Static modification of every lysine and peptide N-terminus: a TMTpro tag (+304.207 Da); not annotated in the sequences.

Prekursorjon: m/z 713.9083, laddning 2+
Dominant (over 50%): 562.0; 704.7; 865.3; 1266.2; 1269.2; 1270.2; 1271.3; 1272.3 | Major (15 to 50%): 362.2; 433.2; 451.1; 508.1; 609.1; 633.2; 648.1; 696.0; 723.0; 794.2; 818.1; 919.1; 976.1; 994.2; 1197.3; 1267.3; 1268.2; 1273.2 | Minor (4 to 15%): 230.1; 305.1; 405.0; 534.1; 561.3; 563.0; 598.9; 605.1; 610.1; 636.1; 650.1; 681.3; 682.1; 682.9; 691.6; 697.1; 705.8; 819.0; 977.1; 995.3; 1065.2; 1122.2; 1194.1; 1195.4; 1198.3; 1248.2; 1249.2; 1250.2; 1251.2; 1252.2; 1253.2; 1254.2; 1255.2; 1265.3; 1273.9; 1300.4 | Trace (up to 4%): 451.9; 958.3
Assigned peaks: 704.7 (precursor-H2O 2+), 865.3 (y6), 562.0 (b3), 633.2 (b4), 508.1 (y2), 609.1 (y3), 818.1 (b6), 794.2 (y5), 994.2 (y7), 451.1 (y1), 919.1 (b7), 976.1 (b8), 723.0 (y4), 362.2 (b1 or y4 2+), 563.0 (b3 isotope), 1065.2 (y8), 977.1 (b8 isotope), 610.1 (y3 isotope), 405.0 (a2), 534.1 (a3), 605.1 (a4), 995.3 (y7 isotope), 819.0 (b6 isotope), 958.3 (b8-H2O), 451.9 (y1 isotope)
First choice: GAEAANTGK
Probability: 99%
Formula: C48[13C]14H105N13[15N]4O20; Calculated mass: 1425.8073 Da; Observed mass: 1425.802 Da; Residues the ladder does not order: none

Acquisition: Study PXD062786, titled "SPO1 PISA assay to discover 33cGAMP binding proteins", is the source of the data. The biological source of the sample is Bacillus phage SPO1. The study asks which proteins in Bacillus phage SPO1-infected cell lysate bind the bacterial immune signal 3′3′-cGAMP, as part of discovering the anti-CBASS protein Acb4. Lysates were incubated with buffer, 3′3′-cGAMP or 3′3′-cGG, heated across a temperature gradient, and the soluble proteins were compared by TMT-multiplexed proteome integral solubility alteration (PISA) proteomics. Conditions of this sample: material: phage-infected cell lysate; extract: soluble protein after heat treatment (PISA); multiplexed conditions: buffer control, 3′3′-cGAMP 200 µM, 3′3′-cGG 200 µM; heat gradient 48–58 °C. The digest was prepared with trypsin. Instrument used: Orbitrap Eclipse. Fragmentation used: CID. MS2 resolution: low (0.5 m/z tolerance).